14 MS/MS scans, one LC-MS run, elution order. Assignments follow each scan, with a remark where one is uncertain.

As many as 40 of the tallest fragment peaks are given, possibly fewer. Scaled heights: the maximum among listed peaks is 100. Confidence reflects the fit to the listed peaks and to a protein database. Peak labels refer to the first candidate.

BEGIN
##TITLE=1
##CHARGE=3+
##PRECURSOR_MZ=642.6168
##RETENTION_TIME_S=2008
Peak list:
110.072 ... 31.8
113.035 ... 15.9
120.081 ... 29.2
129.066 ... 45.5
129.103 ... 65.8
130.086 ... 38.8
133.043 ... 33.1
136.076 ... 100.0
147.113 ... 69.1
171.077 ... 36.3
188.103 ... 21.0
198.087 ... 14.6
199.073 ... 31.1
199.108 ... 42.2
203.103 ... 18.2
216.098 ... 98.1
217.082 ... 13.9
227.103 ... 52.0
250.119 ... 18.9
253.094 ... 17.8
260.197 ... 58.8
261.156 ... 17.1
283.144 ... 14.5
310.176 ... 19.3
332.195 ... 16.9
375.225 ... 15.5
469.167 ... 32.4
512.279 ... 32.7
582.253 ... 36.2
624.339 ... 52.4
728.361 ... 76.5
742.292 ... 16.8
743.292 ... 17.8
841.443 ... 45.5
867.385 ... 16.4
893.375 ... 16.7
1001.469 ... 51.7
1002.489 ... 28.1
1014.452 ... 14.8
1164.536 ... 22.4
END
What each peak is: y1 = 147.113, y2 = 260.197, y3 = 375.225, y4 = 512.279, y6 = 728.361, y7 = 841.443, y8 = 1001.469, y9 = 1164.536, b2 = 216.098, y1-18 = 129.103, y1-17 = 130.086, b2-18 = 198.087, b2-17 = 199.073, b7-18 = 743.292, a2 = 188.103, internal TD = 217.082, internal HD = 253.094, internal SEHD = 469.167, imm(H) = 110.072, imm(C(cam)) = 133.043, imm(Y) = 136.076
Top candidate: TNTDNTNYC(+57.02)LSEHDIK via the M+1 peak
Est. probability: 99%

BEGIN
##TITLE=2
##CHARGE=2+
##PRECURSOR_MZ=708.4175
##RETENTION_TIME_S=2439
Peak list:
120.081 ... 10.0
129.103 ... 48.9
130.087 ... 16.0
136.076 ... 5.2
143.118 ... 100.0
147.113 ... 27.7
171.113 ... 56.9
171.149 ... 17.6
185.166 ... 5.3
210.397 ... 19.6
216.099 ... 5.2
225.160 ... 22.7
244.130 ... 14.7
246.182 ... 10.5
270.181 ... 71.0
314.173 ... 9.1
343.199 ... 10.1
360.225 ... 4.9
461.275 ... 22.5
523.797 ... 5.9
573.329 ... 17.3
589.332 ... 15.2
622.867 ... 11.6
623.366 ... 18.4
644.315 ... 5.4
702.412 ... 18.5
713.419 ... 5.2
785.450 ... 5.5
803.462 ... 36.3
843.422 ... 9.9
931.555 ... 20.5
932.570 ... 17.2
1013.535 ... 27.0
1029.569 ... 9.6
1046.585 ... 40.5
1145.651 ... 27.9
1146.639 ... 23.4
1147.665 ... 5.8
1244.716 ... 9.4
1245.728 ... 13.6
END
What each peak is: y1 = 147.113, y2 = 246.182, y3 = 360.225, y4 = 461.275, y5 = 589.332, y6 = 702.412, y7 = 803.462, y8 = 931.555, y9 = 1046.585, y9(2+) = 523.797, y10 = 1145.651, y10(2+) = 573.329, y11 = 1244.716, y11(2+) = 622.867, b2 = 171.113, b3 = 270.181, b7 = 713.419, y1-18 = 129.103, y1-17 = 130.087, y3-17 = 343.199, y7-18 = 785.450, y9-17 = 1029.569, a2 = 143.118, internal TN = 216.099, internal DK = 244.130, internal VVD = 314.173, y11(2+) 13C = 623.366, y11 13C = 1245.728
Top candidate: GIVVDKTLQTNVK via the M+1 peak
Est. probability: 99%

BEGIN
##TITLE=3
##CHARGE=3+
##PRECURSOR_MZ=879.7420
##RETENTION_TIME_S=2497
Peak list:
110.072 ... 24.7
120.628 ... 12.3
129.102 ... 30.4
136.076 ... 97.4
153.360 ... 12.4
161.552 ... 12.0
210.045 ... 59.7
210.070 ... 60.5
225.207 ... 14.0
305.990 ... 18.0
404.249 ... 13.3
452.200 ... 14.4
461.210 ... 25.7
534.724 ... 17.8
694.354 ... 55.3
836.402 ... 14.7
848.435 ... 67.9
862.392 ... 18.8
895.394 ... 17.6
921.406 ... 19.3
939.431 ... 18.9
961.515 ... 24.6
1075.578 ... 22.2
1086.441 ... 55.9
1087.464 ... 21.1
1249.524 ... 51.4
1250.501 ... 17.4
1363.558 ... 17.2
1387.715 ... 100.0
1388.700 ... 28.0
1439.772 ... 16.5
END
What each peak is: none
Top candidate: not identified

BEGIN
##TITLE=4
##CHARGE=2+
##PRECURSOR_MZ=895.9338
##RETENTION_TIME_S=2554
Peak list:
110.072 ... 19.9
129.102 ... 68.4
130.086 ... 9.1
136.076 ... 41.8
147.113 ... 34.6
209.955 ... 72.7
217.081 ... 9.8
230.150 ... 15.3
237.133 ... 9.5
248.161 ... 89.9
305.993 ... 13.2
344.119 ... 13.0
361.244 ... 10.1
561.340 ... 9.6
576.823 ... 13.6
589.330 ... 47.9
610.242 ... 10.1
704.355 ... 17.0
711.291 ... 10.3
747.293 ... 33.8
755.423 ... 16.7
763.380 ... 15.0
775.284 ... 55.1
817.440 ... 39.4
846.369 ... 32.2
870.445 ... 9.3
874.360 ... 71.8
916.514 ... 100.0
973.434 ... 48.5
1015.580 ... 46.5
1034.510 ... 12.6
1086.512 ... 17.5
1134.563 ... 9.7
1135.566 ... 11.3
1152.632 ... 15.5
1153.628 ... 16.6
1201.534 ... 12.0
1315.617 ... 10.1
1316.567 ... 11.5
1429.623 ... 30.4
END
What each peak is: y1 = 147.113, y2 = 248.161, y3 = 361.244, y5 = 589.330, y6 = 704.355, y7 = 817.440, y8 = 916.514, y9 = 1015.580, y10 = 1152.632, y10(2+) = 576.823, y13(2+) = 763.380, b6 = 775.284, b7 = 874.360, b8 = 973.434, b9 = 1086.512, b10 = 1201.534, b12 = 1429.623, y1-18 = 129.102, y1-17 = 130.086, y2-18 = 230.150, a6 = 747.293, internal TD = 217.081, internal HV = 237.133, internal DNN = 344.119, imm(H) = 110.072, imm(Y) = 136.076, y10 13C = 1153.628
Top candidate: YTDEEHVVIDNNITK via the M+1 peak
Est. probability: 99%

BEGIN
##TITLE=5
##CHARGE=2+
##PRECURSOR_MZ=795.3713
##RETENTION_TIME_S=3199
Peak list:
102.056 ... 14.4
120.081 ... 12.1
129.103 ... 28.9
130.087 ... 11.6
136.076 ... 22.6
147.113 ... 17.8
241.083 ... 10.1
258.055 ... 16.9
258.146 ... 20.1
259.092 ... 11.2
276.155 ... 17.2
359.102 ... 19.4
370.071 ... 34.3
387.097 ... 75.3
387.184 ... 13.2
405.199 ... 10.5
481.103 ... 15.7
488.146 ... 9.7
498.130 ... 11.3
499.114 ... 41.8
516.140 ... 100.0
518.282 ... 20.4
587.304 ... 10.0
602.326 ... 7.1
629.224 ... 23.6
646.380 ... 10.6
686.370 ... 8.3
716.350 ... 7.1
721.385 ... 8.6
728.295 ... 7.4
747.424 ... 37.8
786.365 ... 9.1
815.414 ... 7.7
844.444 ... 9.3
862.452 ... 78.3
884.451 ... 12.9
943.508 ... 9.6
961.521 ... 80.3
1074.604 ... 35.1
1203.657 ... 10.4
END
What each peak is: y1 = 147.113, y2 = 276.155, y3 = 405.199, y4 = 518.282, y5 = 646.380, y6 = 747.424, y7 = 862.452, y8 = 961.521, y9 = 1074.604, y10 = 1203.657, y10(2+) = 602.326, b2 = 258.055, b3 = 387.097, b4 = 516.140, b5 = 629.224, b6 = 728.295, y1-18 = 129.103, y1-17 = 130.087, y2-18 = 258.146, y3-18 = 387.184, y7-18 = 844.444, y8-18 = 943.508, b3-17 = 370.071, b4-18 = 498.130, b4-17 = 499.114, a3 = 359.102, a4 = 488.146, parent-18(2+) = 786.365, internal EE-18 = 241.083, internal EE = 259.092, imm(E) = 102.056
Top candidate: C(+57.02)N(-17.03)EELVDTKLEEK
Est. probability: 75%

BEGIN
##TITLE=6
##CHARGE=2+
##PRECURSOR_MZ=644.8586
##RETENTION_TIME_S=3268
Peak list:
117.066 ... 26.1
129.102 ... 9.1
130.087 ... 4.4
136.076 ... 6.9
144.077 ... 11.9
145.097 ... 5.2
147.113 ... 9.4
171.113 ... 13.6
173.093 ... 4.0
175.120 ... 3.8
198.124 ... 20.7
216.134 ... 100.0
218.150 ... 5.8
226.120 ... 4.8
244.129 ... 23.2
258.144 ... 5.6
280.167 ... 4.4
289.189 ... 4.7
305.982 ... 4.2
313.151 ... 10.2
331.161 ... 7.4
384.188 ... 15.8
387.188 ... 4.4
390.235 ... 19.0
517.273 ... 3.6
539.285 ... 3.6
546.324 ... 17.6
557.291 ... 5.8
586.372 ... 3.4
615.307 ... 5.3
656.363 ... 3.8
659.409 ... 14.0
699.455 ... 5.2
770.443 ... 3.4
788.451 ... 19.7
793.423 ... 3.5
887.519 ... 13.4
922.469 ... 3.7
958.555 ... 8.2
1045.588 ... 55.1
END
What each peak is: y1 = 147.113, y2 = 218.150, y3 = 289.189, y4 = 390.235, y6 = 546.324, y7 = 659.409, y8 = 788.451, y9 = 887.519, y10 = 958.555, y11 = 1045.588, b2 = 244.129, b3 = 331.161, y1-18 = 129.102, y1-17 = 130.087, y8-18 = 770.443, b2-18 = 226.120, b3-18 = 313.151, b4-18 = 384.188, a1 = 117.066, a2 = 216.134, internal TA-28 = 145.097, internal AV = 171.113, internal TA = 173.093, internal VSA = 258.144, internal SAVE = 387.188
Top candidate: (+57.02)-SVSAVELGVTAAK
Est. probability: 65%

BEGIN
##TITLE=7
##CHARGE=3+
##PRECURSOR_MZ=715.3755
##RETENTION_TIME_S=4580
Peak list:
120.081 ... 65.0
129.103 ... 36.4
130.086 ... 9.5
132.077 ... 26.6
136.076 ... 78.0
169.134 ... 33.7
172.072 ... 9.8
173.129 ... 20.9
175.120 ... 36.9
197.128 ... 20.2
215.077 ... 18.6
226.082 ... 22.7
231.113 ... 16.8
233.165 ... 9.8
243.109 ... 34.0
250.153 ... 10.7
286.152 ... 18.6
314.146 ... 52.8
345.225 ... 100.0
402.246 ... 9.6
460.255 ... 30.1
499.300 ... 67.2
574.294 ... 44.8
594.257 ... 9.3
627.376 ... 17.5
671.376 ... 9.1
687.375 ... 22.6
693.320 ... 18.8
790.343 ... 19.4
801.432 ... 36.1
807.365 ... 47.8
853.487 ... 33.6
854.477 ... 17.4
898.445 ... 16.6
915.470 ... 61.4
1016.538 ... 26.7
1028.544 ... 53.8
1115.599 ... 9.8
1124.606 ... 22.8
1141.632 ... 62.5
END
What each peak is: y1 = 175.120, y3 = 345.225, y4 = 460.255, y5 = 574.294, y6 = 687.375, y7 = 801.432, y8 = 915.470, y9 = 1028.544, y10 = 1141.632, b2 = 243.109, b5 = 594.257, b6 = 693.320, b7 = 807.365, y8-17 = 898.445, y10-17 = 1124.606, b2-17 = 226.082, b7-17 = 790.343, internal PV-28 = 169.134, internal PV = 197.128, imm(Y) = 136.076
Top candidate: NQSTYVNPVILNNINN(+0.98)AVR
Est. probability: 98%

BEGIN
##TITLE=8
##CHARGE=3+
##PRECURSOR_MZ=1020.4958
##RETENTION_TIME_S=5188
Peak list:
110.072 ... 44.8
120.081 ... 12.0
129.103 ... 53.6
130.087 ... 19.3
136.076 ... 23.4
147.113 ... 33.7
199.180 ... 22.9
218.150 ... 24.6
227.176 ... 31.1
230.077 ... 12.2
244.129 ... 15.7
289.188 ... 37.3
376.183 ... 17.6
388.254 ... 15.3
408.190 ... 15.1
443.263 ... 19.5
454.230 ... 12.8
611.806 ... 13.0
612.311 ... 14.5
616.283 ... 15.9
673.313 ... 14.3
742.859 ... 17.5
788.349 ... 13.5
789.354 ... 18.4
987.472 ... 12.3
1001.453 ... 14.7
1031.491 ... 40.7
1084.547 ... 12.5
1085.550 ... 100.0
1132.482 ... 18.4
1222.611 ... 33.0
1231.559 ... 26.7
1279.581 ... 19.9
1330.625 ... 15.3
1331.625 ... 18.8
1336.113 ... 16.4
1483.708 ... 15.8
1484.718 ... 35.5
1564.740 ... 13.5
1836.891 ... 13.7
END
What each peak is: y1 = 147.113, y2 = 218.150, y3 = 289.188, y4 = 388.254, y10 = 1085.550, y11 = 1222.611, y11(2+) = 611.806, b2 = 244.129, b6 = 673.313, b7 = 788.349, b9 = 1001.453, b10 = 1132.482, b11 = 1231.559, b11(2+) = 616.283, b12 = 1330.625, y1-18 = 129.103, y1-17 = 130.087, b4-17 = 454.230, b14-17(2+) = 789.354, internal DN = 230.077, imm(H) = 110.072, imm(Y) = 136.076, y11(2+) 13C = 612.311, b12 13C = 1331.625
Top candidate: KDNISDDVNMVVYTAAVHPDNEELVAAK via the M+2 peak
Est. probability: 90%

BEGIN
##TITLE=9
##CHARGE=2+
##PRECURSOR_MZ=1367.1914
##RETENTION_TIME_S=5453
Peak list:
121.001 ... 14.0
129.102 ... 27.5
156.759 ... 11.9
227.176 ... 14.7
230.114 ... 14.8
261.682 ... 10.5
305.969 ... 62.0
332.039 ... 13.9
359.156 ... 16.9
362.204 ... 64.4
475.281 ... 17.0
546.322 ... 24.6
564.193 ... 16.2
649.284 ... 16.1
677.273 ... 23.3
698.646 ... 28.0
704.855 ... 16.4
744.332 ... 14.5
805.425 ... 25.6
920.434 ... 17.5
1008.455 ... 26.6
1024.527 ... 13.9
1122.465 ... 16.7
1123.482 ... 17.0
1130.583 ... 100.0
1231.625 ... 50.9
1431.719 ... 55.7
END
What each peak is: y4 = 362.204, y5 = 475.281, y6 = 546.322, y8 = 805.425, y9 = 920.434, y11 = 1130.583, y12 = 1231.625, y14 = 1431.719, b2 = 227.176, y1-18 = 129.102, internal TQ = 230.114, internal TQE = 359.156
Top candidate: LITQETGMSVQIAETPLDC(+57.02)VALGTGK via the M+1 peak
Est. probability: 65%
Close rivals: LITQ(+0.98)ETGMSVQIAETPLDC(+57.02)VALGTGK (confidence 10%); LITQETGMSVQ(+0.98)IAETPLDC(+57.02)VALGTGK (confidence 10%)

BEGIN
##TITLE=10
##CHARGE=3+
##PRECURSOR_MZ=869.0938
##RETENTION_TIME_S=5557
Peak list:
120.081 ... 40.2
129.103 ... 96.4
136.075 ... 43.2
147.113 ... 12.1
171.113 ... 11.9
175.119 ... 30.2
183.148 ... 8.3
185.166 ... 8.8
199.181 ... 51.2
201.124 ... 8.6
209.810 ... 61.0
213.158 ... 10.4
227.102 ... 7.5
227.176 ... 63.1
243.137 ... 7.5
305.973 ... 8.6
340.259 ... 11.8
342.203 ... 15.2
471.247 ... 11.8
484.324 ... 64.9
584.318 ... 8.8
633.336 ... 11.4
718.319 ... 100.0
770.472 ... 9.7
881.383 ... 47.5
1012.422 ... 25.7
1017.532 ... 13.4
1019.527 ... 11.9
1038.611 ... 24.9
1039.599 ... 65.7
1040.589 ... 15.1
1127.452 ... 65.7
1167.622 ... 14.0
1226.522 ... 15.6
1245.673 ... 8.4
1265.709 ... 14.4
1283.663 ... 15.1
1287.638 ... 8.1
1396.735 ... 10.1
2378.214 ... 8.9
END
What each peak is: y1 = 175.119, y6 = 718.319, y7 = 881.383, y8 = 1012.422, y9 = 1127.452, y10 = 1226.522, b2 = 213.158, b12(2+) = 633.336, a2 = 185.166, internal IEV = 342.203, imm(Y) = 136.075
Top candidate: VIKPGDNIEVAELVDMYPMGEER via the M+1 peak
Est. probability: 90%

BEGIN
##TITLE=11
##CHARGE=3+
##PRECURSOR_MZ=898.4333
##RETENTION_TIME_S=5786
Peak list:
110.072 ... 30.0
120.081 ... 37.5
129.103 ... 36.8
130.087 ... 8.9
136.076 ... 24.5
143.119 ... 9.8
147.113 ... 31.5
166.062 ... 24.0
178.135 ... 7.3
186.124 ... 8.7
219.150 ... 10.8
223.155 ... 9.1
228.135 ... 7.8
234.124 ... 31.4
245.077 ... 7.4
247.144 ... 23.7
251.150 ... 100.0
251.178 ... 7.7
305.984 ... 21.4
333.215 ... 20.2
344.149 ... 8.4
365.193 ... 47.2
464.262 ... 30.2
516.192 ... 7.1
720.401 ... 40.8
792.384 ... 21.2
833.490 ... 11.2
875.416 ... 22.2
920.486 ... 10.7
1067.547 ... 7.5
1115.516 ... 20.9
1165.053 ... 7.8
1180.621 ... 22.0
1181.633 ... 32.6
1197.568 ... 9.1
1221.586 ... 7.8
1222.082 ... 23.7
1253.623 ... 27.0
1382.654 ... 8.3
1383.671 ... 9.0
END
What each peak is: y1 = 147.113, y3 = 333.215, y7 = 792.384, y8 = 920.486, y9 = 1067.547, y11 = 1253.623, y12 = 1382.654, y20(2+) = 1165.053, y21(2+) = 1222.082, b2 = 251.150, b3 = 365.193, b4 = 464.262, b19(2+) = 1115.516, y1-18 = 129.103, y1-17 = 130.087, a2 = 223.155, internal VF-28 = 219.150, internal EN(+0.98) = 245.077, internal VF = 247.144, internal N(+0.98)ID = 344.149, imm(H) = 110.072, imm(F) = 120.081
Top candidate: LHNVFEN(+0.98)IDDLEGEFKEQAMSVK
Est. probability: 65%
Close rivals: LHNVFENIDDLEGEFKEQAMSVK via the M+1 peak (confidence 15%)

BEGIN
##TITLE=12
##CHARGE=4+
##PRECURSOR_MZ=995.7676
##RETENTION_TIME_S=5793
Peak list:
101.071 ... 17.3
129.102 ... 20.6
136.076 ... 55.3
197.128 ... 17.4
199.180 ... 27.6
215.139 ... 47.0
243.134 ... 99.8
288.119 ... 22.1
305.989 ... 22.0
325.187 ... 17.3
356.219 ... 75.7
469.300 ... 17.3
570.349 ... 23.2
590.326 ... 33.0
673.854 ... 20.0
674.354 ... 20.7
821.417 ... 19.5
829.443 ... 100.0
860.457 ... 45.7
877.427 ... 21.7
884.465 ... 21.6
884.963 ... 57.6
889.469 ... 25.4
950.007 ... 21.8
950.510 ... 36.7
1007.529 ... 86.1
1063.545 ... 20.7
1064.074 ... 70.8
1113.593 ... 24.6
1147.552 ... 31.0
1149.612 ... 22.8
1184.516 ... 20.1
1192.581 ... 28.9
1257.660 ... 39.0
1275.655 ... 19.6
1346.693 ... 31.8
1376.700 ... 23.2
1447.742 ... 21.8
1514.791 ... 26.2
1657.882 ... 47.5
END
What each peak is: y6 = 590.326, y9 = 889.469, y11 = 1147.552, y12 = 1275.655, y13 = 1376.700, y14 = 1447.742, y16 = 1657.882, y16(2+) = 829.443, y18(2+) = 950.007, y19(2+) = 1007.529, y20(2+) = 1064.074, y21(2+) = 1113.593, b2 = 243.134, b3 = 356.219, b4 = 469.300, b5 = 570.349, b15(2+) = 877.427, y12-18 = 1257.660, y17-18(2+) = 884.465, y17-17(2+) = 884.963, a2 = 215.139, internal SEA = 288.119, imm(Q) = 101.071, imm(Y) = 136.076, y18(2+) 13C = 950.510
Top candidate: LEIITPDKYETYSEAVLDIQPIATKEEGELGSGITR via the M+1 peak
Est. probability: 90%

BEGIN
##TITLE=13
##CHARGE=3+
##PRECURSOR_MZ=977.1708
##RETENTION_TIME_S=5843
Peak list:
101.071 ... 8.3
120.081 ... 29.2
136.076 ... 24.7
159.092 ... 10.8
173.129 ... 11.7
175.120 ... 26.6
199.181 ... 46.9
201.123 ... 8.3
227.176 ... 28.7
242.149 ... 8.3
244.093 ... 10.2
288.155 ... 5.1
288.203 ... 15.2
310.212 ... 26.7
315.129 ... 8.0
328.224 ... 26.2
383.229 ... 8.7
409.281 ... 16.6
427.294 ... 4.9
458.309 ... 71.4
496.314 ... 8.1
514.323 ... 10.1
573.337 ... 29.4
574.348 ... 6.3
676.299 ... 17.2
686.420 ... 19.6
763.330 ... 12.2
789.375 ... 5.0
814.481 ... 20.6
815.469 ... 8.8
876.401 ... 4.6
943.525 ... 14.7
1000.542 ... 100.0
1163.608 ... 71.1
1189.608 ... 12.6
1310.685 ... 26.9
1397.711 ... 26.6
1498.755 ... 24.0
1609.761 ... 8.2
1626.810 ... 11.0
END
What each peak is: y1 = 175.120, y2 = 288.203, y4 = 458.309, y5 = 573.337, y6 = 686.420, y7 = 814.481, y8 = 943.525, y9 = 1000.542, y10 = 1163.608, y11 = 1310.685, y12 = 1397.711, y13 = 1498.755, y14 = 1626.810, b2 = 227.176, b3 = 328.224, b4 = 427.294, b5 = 514.323, b11 = 1189.608, b3-18 = 310.212, b4-18 = 409.281, b5-18 = 496.314, a2 = 199.181, internal TV-28 = 173.129, internal TV = 201.123, internal IQ = 242.149, internal NE = 244.093, internal TVS = 288.155, internal ANE = 315.129, internal PTYANE = 676.299, imm(Q) = 101.071, imm(F) = 120.081, imm(Y) = 136.076
Top candidate: IITVSPTYANEIQTSFYGEQLDGLLR via the M+1 peak
Est. probability: 99%

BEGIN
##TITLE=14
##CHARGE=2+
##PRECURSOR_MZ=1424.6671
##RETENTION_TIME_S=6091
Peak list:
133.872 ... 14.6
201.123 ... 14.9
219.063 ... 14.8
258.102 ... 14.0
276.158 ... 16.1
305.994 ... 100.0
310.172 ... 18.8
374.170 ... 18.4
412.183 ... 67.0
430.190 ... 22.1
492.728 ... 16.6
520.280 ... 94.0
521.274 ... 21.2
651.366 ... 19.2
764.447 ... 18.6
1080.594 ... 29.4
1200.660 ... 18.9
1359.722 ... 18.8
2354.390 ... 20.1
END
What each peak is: y2 = 310.172, y5 = 651.366, y6 = 764.447, y9 = 1080.594, b4 = 430.190, y4-18 = 520.280, b4-18 = 412.183, a2 = 201.123
Top candidate: DINSVEAC(+57.02)GYEDATEISQTIIDLYK via the M+1 peak
Est. probability: 60%

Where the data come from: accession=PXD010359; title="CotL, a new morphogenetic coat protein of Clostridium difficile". Sample organism: Clostridioides difficile 630. The study characterises CotL, a spore coat protein of Clostridioides difficile needed for assembly of the spore coat and exosporium. Shotgun proteomics of purified spores was used to identify spore proteins. Only one run, from strain 630 spores, is deposited here. Recorded for this sample: strain: 630; material: spores; extract: total spore proteins, urea 8 M. Digested with trypsin. Mass spectrometer: Q Exactive HF. Fragmentation method: HCD.